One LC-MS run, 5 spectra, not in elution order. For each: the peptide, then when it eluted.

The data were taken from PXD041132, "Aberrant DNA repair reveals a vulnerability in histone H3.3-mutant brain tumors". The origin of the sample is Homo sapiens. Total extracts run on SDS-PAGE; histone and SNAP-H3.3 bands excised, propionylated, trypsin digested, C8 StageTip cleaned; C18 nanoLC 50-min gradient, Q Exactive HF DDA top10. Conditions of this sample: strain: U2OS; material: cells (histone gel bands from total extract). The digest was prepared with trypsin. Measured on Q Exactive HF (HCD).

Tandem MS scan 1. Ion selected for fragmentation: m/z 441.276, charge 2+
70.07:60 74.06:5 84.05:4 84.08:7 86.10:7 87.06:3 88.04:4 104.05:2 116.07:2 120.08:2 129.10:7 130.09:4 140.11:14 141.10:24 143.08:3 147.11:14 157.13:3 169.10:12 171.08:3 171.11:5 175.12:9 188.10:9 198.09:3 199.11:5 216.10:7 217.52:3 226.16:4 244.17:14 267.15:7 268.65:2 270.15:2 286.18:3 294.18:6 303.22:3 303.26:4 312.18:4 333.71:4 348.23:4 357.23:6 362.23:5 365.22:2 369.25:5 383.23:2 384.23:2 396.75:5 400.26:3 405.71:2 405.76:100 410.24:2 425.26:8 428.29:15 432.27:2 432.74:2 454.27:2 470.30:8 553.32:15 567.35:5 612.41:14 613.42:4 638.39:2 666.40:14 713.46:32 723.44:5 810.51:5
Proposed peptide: APTK(prop)K(prop)PK (prob. 90%)
Peak identities: imm(P) = 70.07, imm(T) = 74.06, imm(K-NH3) = 84.08, y1-H2O+ = 129.10, y1-NH3+ = 130.09, a2+ = 141.10, y1+ = 147.11, b2+ = 169.10, int(PT-CO) = 171.11, int(PT) = 199.11, y2-H2O+ = 226.16, y2+ = 244.17, b3+ = 270.15, int(TK(prop)) = 286.18, y5-H2O++ = 348.23, y5++ = 357.23, int(PTK(prop)-H2O) = 365.22, int(K(prop)K(prop)) = 369.25, int(PTK(prop)) = 383.23, y6-H2O++ = 396.75, y6++ = 405.76, y3+ = 428.29, p-H2O++ = 432.27, b4+ = 454.27, int(TK(prop)K(prop)) = 470.30, int(PTK(prop)K(prop)) = 567.35, y4+ = 612.41, b5+ = 638.39, y5+ = 713.46, y6+ = 810.51
RT: 32.4 min

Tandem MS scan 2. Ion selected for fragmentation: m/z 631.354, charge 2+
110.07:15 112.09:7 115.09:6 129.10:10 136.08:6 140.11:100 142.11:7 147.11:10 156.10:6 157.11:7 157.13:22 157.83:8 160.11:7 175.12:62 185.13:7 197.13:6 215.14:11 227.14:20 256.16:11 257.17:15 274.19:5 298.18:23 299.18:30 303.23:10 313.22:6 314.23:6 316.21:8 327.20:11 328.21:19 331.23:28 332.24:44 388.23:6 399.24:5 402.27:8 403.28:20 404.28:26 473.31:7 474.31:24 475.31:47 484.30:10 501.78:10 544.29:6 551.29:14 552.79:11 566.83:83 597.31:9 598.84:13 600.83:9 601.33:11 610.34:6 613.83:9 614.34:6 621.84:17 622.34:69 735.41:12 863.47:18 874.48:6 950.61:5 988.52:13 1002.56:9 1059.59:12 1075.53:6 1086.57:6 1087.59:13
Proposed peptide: ELRQK(prop)YNVR (prob. 90%)
Peak identities: imm(R-NH3) = 112.09, imm(Y) = 136.08, y1-H2O+ = 157.11, y1+ = 175.12, a2+ = 215.14, y2+ = 274.19, y3+ = 388.23, b3+ = 399.24, y7-NH3++ = 501.78, y4+ = 551.29, y8++ = 566.83, p-H2O++ = 622.34, y5+ = 735.41, y6+ = 863.47, b6+ = 874.48, b7+ = 988.52, y7-NH3+ = 1002.56, a8+ = 1059.59, b8+ = 1087.59
RT: 38.3 min

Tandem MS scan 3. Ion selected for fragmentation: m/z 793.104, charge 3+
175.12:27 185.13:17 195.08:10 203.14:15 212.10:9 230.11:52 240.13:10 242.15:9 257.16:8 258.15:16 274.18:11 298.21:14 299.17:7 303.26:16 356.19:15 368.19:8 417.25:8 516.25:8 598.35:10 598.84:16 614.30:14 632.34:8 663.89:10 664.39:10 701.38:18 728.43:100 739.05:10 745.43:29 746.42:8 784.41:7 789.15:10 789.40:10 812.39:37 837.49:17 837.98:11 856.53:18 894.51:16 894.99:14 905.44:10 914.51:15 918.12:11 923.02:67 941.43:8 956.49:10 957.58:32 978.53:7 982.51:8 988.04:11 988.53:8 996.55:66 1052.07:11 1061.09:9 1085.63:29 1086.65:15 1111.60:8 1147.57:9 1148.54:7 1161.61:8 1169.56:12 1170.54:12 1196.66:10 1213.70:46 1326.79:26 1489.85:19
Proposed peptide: GVTQFGNK(prop)YIQQTKPLTLER (prob. 90%)
Peak identities: y1+ = 175.12, int(TQ-H2O) = 212.10, int(TQ) = 230.11, b3-H2O+ = 240.13, int(IQ) = 242.15, b3+ = 258.15, int(NK(prop)) = 299.17, int(GNK(prop)) = 356.19, b4-H2O+ = 368.19, y3+ = 417.25, b5-NH3+ = 516.25, y10-H2O++ = 598.35, y10-NH3++ = 598.84, y11++ = 663.89, y11++ M+1 = 664.39, y6+ = 728.43, y12++ = 745.43, y13++ = 837.49, y7+ = 856.53, y14++ = 894.51, y15-NH3++ = 914.51, y15++ = 923.02, y8+ = 957.58, y16-NH3++ = 988.04, y16++ = 996.55, y17-NH3++ = 1052.07, y9+ = 1085.63, b10-NH3+ = 1147.57, y10-NH3+ = 1196.66, y10+ = 1213.70, y11+ = 1326.79, y12+ = 1489.85
RT: 55.4 min

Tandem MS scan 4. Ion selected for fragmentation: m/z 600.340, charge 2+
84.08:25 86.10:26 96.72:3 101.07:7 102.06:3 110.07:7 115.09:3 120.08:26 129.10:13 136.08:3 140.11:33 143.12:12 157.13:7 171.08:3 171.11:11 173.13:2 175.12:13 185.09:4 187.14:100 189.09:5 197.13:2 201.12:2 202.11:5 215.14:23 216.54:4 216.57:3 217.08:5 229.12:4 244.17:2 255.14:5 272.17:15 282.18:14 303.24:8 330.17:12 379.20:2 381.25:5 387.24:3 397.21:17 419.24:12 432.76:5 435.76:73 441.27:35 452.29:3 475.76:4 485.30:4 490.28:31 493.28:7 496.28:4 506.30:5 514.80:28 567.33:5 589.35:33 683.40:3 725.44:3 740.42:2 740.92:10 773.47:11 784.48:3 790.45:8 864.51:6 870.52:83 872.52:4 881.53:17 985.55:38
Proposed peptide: TIDPK(prop)VAFPR (prob. 90%)
Peak identities: imm(L/I) = 86.10, imm(F) = 120.08, int(VA-CO) = 143.12, int(VA) = 171.11, y1+ = 175.12, a2+ = 187.14, b2-H2O+ = 197.13, int(ID-CO) = 201.12, b2+ = 215.14, int(ID) = 229.12, y2-NH3+ = 255.14, y2+ = 272.17, int(PK(prop)) = 282.18, b3+ = 330.17, int(PK(prop)V) = 381.25, y6++ = 387.24, int(DPK(prop)) = 397.21, y3+ = 419.24, y7++ = 435.76, int(PK(prop)VA) = 452.29, y4+ = 490.28, y8++ = 493.28, int(DPK(prop)V) = 496.28, y5+ = 589.35, y6+ = 773.47, y7+ = 870.52, y8+ = 985.55
RT: 53.7 min

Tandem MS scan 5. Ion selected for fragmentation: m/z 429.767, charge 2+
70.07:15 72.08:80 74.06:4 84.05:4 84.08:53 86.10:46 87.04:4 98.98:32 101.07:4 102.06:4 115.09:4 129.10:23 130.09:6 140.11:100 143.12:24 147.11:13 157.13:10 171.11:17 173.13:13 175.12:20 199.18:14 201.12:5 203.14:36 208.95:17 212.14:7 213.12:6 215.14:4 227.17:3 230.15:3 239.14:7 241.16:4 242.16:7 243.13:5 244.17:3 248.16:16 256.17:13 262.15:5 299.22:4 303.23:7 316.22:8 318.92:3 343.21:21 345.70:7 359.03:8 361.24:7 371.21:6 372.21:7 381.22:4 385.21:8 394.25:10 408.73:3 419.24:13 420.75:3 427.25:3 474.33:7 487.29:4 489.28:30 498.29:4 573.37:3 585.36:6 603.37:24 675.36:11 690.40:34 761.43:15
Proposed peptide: AK(prop)EILTK (prob. 90%)
Peak identities: imm(T) = 74.06, imm(E-H2O) = 84.05, imm(K-NH3) = 84.08, imm(L/I) = 86.10, imm(E) = 102.06, y1-H2O+ = 129.10, y1-NH3+ = 130.09, y1+ = 147.11, y2-H2O+ = 230.15, b2-NH3+ = 239.14, y2+ = 248.16, b2+ = 256.17, y3+ = 361.24, b3+ = 385.21, y6++ = 394.25, y4+ = 474.33, b4+ = 498.29, y5-H2O+ = 585.36, y5+ = 603.37
RT: 39.6 min